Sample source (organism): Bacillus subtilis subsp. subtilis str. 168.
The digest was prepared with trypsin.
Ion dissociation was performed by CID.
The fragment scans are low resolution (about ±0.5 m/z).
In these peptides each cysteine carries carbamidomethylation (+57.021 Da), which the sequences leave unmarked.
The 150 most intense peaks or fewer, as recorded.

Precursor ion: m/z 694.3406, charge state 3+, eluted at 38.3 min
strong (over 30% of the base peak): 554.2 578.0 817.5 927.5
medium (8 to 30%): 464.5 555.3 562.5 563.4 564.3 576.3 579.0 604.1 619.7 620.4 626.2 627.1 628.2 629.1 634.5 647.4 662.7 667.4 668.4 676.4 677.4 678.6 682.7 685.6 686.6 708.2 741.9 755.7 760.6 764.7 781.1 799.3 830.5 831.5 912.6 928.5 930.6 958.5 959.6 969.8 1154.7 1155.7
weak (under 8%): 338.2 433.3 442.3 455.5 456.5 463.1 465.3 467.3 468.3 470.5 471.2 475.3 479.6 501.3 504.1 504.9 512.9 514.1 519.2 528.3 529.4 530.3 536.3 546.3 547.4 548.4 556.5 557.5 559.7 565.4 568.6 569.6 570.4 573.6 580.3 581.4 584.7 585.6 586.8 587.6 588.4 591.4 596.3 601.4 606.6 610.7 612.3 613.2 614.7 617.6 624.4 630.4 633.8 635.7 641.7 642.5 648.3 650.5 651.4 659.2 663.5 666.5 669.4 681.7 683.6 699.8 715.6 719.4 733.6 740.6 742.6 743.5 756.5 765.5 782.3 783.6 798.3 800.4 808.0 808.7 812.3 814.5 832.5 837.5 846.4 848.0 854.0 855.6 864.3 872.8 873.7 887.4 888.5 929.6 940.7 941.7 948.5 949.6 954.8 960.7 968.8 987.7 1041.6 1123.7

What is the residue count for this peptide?
Residue count: 17.

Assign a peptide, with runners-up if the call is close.
1. LRLDENGEPVQYISEYR, probability 99%

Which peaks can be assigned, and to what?
338.2 [y_2], 464.5 [b_8^2], 467.3 [y_3], 554.2 [y_4], 555.3 [y_4+i], 562.5 [b_10^2], 578.0 [y_9^2], 667.4 [y_5], 668.4 [y_5+i], 708.2 [b_12^2], 764.7 [b_13^2], 830.5 [y_6], 831.5 [y_6+i], 927.5 [b_8], 928.5 [b_8+i], 958.5 [y_7], 959.6 [y_7+i], 1154.7 [y_9], 1155.7 [y_9+i]

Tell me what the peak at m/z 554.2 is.
At m/z 554.2 the ion is y_4, which denotes the last 4 residues (SEYR), charge 1+.

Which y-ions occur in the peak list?
y2, y3, y4, y5, y6, y7 and y9.